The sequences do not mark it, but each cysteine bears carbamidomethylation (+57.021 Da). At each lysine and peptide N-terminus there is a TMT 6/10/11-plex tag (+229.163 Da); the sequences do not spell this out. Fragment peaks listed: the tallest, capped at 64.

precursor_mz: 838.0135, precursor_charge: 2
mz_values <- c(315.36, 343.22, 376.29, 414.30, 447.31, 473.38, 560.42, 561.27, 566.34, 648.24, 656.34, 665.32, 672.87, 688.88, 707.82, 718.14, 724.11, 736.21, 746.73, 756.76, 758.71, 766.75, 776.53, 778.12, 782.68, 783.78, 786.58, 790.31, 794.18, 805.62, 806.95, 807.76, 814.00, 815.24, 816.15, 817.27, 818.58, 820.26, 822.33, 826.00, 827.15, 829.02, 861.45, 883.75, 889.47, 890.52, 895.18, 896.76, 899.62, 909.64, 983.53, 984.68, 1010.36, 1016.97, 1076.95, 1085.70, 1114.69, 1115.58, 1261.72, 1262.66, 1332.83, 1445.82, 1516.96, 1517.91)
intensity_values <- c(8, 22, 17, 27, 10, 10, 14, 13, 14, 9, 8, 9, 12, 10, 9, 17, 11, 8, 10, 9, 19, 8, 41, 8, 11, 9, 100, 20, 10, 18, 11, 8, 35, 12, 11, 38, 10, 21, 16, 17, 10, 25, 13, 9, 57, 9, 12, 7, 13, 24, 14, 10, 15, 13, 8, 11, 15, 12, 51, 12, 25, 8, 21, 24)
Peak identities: y1 at 376.29 | y2 at 447.31 | y3 at 560.42 | y5 at 786.58 | y6 at 899.62 | y8 at 1114.69 | y9 at 1261.72 | y10 at 1332.83 | b1 at 343.22 | b2 at 414.30 | b5 at 776.53 | b6 at 889.47 | a1 at 315.36 | precursor-H2O^2+ at 829.02 | b6 M+1 at 890.52 | y9 M+1 at 1262.66
Proposed peptide: IAFSQIPELAK, 0.99
PTMs: only the fixed ones
Formula: C73[13C]8H133N15[15N]2O20
Monoisotopic mass: 1674.0122 Da
Explained intensity: 41%
Backbone bonds with an ion: 8 of 10
Species: Homo sapiens
Cleavage: one end was not made by the enzyme

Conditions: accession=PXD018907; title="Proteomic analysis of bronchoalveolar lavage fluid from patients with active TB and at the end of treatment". Origin (species): Homo sapiens. The sample: material: bronchoalveolar lavage fluid supernatant; mixed groups: active TB pretreatment and end of treatment in one TMT set; extract: albumin and IgG depleted, C18 StageTip fractionated peptides; fraction: fraction 7. The proteins were cleaved with trypsin. MS2 spectra: CID, acquired on Orbitrap Fusion Lumos. The fragment scans are low resolution (about ±0.5 m/z).